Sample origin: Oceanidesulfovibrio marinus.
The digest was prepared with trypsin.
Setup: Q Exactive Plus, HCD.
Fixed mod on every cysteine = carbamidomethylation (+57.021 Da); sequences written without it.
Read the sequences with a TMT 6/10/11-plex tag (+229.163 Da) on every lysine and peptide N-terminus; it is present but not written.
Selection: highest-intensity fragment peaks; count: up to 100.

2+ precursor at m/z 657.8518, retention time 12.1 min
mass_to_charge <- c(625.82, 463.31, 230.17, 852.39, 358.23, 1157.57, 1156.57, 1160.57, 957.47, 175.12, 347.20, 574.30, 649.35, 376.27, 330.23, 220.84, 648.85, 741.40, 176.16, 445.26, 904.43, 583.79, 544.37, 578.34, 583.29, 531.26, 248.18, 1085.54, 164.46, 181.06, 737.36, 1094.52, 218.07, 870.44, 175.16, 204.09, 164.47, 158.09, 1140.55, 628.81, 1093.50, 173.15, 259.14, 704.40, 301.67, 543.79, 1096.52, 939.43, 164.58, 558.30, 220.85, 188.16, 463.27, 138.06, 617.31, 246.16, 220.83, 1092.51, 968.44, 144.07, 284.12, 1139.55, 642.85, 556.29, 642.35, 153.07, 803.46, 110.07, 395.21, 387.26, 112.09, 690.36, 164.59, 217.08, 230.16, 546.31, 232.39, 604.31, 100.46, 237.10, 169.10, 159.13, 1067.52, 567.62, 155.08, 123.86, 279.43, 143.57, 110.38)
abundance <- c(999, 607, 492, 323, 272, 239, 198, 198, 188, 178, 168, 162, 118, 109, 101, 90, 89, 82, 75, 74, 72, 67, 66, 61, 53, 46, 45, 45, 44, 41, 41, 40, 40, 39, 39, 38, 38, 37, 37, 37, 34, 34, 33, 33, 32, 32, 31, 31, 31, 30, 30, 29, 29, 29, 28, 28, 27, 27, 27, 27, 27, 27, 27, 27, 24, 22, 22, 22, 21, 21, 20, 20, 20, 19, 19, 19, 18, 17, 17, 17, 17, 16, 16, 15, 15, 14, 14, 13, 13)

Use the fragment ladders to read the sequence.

For the precursor at m/z 657.8518 in charge state 2+, the neutral mass is 1313.689 Da.

y series | from C-terminus | start H2O + H+ (19.018):
y1 376.27: +357.25 = K(+229.16)
y2 463.31: +87.04 = S
y3 578.34: +115.03 = D
y4 741.40: +163.06 = Y
y5 870.44: +129.04 = E
y6 957.47: +87.03 = S
Going from the last y ion to the whole peptide (MH+): 357.23 = Q with the terminal +229.16

b series, N-terminal residue first, counted from a proton (1.007):
b1 358.23: +357.22 = Q with the terminal +229.16
b2 445.26: +87.03 = S
b3 574.30: +129.04 = E
b4 737.36: +163.06 = Y
b5 852.39: +115.03 = D
b6 939.43: +87.04 = S
Between the last b ion and the whole peptide (MH+ - H2O): 357.26 = K(+229.16)

The peptide comes out as QSEYDSK, calculated mass 1313.687 Da.

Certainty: 99%
Matched peaks: cleaved tag 230.17, a1 330.23, b1 358.23, y1 376.27, b2 445.26, y2 463.31, a3 546.31, b3-H2O 556.29, b3 574.30, y3 578.34, b4 737.36, y4 741.40, b5 852.39, y5 870.44, b6 939.43, y6 957.47